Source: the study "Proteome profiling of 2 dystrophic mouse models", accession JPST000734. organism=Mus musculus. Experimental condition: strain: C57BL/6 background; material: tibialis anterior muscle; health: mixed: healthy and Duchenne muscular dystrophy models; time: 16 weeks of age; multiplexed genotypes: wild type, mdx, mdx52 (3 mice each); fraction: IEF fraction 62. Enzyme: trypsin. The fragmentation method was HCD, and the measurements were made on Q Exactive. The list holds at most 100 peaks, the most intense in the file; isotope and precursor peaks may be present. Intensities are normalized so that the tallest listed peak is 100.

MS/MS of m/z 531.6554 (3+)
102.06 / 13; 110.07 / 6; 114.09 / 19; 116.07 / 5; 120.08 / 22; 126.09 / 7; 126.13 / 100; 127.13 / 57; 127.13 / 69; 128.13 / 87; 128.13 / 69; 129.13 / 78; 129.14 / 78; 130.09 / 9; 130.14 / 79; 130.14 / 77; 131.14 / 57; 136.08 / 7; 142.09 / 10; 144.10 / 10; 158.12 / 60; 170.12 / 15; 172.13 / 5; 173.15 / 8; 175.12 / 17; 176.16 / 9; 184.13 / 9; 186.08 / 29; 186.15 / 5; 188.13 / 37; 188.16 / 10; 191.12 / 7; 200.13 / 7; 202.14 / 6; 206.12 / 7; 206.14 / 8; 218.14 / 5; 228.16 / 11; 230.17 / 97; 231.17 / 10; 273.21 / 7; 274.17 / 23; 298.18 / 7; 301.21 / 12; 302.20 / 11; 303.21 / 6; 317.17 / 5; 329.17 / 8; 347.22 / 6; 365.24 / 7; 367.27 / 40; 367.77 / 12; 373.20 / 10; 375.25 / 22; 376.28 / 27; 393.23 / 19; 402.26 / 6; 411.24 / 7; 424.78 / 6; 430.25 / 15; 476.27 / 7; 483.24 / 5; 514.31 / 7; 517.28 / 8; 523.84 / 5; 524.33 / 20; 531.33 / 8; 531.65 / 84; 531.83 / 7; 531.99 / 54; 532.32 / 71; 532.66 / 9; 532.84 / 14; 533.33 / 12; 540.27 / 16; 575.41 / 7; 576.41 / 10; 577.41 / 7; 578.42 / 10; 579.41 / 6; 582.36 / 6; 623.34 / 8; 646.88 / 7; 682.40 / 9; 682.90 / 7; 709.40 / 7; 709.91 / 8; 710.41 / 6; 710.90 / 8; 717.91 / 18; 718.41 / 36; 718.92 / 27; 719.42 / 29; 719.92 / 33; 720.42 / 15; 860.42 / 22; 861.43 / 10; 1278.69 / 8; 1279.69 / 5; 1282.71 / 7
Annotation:
| m/z | ion |
|---|---|
| 102.06 | imm E |
| 126.13 | tag reporter |
| 127.13 | tag reporter |
| 127.13 | tag reporter |
| 128.13 | tag reporter |
| 128.13 | tag reporter |
| 129.13 | tag reporter |
| 129.14 | tag reporter |
| 130.14 | tag reporter |
| 130.14 | tag reporter |
| 131.14 | tag reporter |
| 230.17 | cleaved tag |
| 231.17 | cleaved tag M+1 |
| 273.21 | a1 |
| 301.21 | b1 |
| 367.27 | y2++ |
| 367.77 | y2++ M+1 |
| 376.28 | y1 |
| 402.26 | a2 |
| 424.78 | y3++ |
| 430.25 | b2 |
| 517.28 | b3 |
| 531.65 | prec+++ |
| 531.99 | prec+++ M+1 |
| 532.32 | prec+++ M+2 |
| 532.66 | prec+++ M+3 |
| 582.36 | y6++ |
| 646.88 | y7++ |
| 860.42 | b6 |
| 861.43 | b6 M+1 |
Proposed peptide: [TMT6plex]-AESVEDK[TMT6plex]K[TMT6plex]
Posterior probability: 99%
Mods: a TMT 6/10/11-plex tag on the N-terminus, a TMT 6/10/11-plex tag on K7 and a TMT 6/10/11-plex tag on K8
Precursor mass error: +3.4 ppm
Explained intensity: 60%
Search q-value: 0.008
Source protein: Titin (Ttn, A0A5K1VVQ9)
Residues: 34759-34766
Species: Mus musculus
Observed mass: 1591.944 Da
Peptide ends: one end was not made by the enzyme